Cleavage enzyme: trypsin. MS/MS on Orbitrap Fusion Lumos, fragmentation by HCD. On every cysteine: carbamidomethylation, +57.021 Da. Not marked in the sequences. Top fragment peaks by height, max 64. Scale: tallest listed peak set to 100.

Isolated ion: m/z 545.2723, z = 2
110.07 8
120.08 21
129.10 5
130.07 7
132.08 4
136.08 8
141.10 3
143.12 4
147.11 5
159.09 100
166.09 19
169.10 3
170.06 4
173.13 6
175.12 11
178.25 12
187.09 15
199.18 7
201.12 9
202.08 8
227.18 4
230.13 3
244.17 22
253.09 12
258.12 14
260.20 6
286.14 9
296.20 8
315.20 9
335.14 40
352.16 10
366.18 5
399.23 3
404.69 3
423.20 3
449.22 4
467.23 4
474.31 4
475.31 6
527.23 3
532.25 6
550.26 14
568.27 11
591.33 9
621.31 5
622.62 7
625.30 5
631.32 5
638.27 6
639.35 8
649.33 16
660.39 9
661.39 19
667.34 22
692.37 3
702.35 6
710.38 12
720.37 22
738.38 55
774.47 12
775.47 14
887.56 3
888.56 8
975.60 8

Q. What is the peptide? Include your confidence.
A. HDLTTVAWF (prob. 99%)

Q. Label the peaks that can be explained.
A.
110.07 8 imm. H
120.08 21 imm. F
129.10 5 n/a
130.07 7 n/a
132.08 4 n/a
136.08 8 n/a
141.10 3 n/a
143.12 4 n/a
147.11 5 n/a
159.09 100 imm. W
166.09 19 y1
169.10 3 n/a
170.06 4 n/a
173.13 6 int(TV-CO)
175.12 11 n/a
178.25 12 n/a
187.09 15 n/a
199.18 7 n/a
201.12 9 int(TV)
202.08 8 n/a
227.18 4 n/a
230.13 3 int(AW-CO)
244.17 22 n/a
253.09 12 b2
258.12 14 int(AW)
260.20 6 n/a
286.14 9 n/a
296.20 8 n/a
315.20 9 n/a
335.14 40 n/a
352.16 10 y2
366.18 5 b3
399.23 3 n/a
404.69 3 n/a
423.20 3 y3
449.22 4 b4-H2O
467.23 4 b4
474.31 4 n/a
475.31 6 n/a
527.23 3 n/a
532.25 6 n/a
550.26 14 b5-H2O
568.27 11 b5
591.33 9 n/a
621.31 5 n/a
622.62 7 n/a
625.30 5 n/a
631.32 5 n/a
638.27 6 n/a
639.35 8 a6
649.33 16 b6-H2O
660.39 9 n/a
661.39 19 n/a
667.34 22 b6
692.37 3 n/a
702.35 6 n/a
710.38 12 a7
720.37 22 b7-H2O
738.38 55 b7
774.47 12 n/a
775.47 14 n/a
887.56 3 n/a
888.56 8 n/a
975.60 8 n/a

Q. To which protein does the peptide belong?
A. Flavin reductase-like, FMN-binding protein (Moth_2205, Q2RGE5), residues 28 to 36 (not unique: other genes encoding it, 1).

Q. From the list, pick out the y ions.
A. y1, y2 and y3.